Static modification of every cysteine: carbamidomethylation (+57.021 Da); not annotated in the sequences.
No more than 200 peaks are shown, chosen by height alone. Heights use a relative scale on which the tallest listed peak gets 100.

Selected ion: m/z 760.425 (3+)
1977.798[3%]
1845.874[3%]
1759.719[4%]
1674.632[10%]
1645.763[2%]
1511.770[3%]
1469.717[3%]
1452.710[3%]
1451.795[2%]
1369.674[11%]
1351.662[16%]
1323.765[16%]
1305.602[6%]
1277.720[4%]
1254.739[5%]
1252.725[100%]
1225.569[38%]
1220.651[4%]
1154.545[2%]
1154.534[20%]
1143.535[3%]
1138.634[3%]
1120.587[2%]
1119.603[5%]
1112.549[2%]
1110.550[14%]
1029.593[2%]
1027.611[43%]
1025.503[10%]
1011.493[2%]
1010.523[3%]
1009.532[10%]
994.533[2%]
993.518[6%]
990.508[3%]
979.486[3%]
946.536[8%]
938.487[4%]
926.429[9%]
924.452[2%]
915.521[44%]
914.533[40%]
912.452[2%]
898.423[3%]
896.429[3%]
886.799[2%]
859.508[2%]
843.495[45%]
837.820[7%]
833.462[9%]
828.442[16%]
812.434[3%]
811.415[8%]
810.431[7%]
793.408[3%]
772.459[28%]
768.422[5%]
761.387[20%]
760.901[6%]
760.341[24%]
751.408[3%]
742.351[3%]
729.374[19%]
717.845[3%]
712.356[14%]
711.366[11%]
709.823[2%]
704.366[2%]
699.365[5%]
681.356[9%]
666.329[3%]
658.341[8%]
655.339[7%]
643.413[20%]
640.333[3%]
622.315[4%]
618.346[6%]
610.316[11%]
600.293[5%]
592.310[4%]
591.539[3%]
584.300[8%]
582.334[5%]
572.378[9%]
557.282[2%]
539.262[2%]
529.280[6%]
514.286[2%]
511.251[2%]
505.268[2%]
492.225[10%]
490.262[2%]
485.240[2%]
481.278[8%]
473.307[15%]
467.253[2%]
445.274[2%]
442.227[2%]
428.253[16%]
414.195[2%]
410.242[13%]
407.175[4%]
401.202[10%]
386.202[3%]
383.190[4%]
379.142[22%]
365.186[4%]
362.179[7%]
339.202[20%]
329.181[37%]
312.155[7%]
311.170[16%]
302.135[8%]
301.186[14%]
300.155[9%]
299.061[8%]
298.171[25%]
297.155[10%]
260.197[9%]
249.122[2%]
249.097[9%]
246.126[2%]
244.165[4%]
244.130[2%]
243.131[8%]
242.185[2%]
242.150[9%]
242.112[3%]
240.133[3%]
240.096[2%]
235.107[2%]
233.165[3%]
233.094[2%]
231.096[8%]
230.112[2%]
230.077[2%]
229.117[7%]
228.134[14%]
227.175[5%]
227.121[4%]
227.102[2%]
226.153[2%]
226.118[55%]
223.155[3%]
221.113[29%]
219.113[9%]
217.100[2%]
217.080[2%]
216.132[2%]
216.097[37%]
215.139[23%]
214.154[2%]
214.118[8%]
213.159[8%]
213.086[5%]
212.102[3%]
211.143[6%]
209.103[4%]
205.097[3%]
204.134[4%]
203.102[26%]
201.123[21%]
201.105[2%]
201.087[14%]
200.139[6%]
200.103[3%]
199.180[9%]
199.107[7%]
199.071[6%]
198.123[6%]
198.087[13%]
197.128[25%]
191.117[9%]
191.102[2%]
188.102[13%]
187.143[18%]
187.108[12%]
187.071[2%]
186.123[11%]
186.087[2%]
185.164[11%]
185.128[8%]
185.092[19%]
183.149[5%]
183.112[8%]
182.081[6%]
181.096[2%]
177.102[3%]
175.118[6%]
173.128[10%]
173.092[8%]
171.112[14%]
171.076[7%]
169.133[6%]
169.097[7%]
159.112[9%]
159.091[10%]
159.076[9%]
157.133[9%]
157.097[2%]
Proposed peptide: NTLVTEAVQAPQLAAEAVNVIK
Estimated confidence: 99%
Chemical formula: C100H171N27O33
Calculated mass: 2278.2533 Da
Share of listed intensity explained: 38%
Bond coverage: 16 of 21
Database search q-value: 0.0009
From protein: H/ACA ribonucleoprotein complex subunit DKC1 (Dkc1, Q9ESX5)
Position in protein: 425-446
Protein's organism: Mus musculus
Measured neutral mass: 2278.253 Da
Order not shown by the fragments: N1-T2, T5-E6, P11-Q12, N19-V20, I21-K22
Peaks accounted for: 260.197 y2; 473.307 y4; 572.378 y5; 643.413 y6; 772.459 y7; 843.495 y8; 914.533 y9; 1027.611 y10; 1252.725 y12; 1323.765 y13; 216.097 b2; 329.181 b3; 428.253 b4; 658.341 b6; 729.374 b7; 828.442 b8; 242.185 y2-H2O; 1138.634 y11-NH3; 618.346 y12-NH3^2+; 198.087 b2-H2O; 199.071 b2-NH3; 311.170 b3-H2O; 312.155 b3-NH3; 410.242 b4-H2O; 640.333 b6-H2O; 711.366 b7-H2O; 712.356 b7-NH3; 810.431 b8-H2O; 811.415 b8-NH3; 938.487 b9-H2O; 1009.532 b10-H2O; 1010.523 b10-NH3; 188.102 a2; 301.186 a3; 297.155 internal QAP; 300.155 internal EAV; 302.135 internal TEA; 339.202 internal PQL; 401.202 internal VTEA; 414.195 internal EAVN; 481.278 internal PQLAA; 610.316 internal PQLAAE; 217.100 b2 13C

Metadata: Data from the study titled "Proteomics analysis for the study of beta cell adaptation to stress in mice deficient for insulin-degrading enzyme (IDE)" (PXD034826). Sample from Mus musculus. Recorded for this sample: strain: NOD; material: pancreatic islets. Enzyme used for proteolysis: trypsin. Measurements were performed with timsTOF as the instrument. Processing: isotope clusters collapsed and converted to charge 1; other peaks left as measured.